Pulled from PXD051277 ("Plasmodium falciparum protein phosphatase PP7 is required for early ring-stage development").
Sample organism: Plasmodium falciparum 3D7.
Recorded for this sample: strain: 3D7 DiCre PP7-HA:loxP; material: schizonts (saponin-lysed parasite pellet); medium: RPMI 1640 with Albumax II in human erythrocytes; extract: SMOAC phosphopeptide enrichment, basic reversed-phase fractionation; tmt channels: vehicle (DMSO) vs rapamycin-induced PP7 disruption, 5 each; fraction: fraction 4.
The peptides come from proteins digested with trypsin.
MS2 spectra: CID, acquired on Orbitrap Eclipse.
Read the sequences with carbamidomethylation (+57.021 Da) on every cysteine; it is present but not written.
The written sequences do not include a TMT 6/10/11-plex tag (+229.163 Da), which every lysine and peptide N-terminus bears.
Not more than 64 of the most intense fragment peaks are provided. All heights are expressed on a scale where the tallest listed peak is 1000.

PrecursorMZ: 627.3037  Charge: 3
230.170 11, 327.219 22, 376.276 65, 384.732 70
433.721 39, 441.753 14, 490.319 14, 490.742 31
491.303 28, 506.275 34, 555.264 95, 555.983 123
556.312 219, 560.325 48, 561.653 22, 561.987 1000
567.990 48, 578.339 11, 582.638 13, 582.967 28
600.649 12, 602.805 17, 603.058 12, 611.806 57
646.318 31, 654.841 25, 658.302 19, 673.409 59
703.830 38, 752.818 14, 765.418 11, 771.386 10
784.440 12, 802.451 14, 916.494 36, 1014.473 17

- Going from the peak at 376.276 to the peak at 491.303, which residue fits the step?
  The two peaks differ by 115.027; this matches aspartate (D), residue mass 115.027.

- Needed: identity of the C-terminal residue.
  K = lysine.

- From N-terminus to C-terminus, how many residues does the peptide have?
  Number of residues: 11.

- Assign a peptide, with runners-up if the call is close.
    VRVS(ph)DNELS(ph)DK: 0.99

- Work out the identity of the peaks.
  230.170: intact tag
327.219: b4-H3PO4++
376.276: y1
384.732: b5-H3PO4++
433.721: b5++
441.753: b6-H3PO4++
490.742: b6++
491.303: y2
506.275: b7-H3PO4++
555.264: b7++
560.325: y3-H3PO4
602.805: b8-H2O++
611.806: b8++
646.318: b9-H3PO4++
658.302: y3
673.409: y4-H3PO4
703.830: b10-H3PO4++
752.818: b10++
771.386: y4
802.451: y5-H3PO4
916.494: y6-H3PO4
1014.473: y6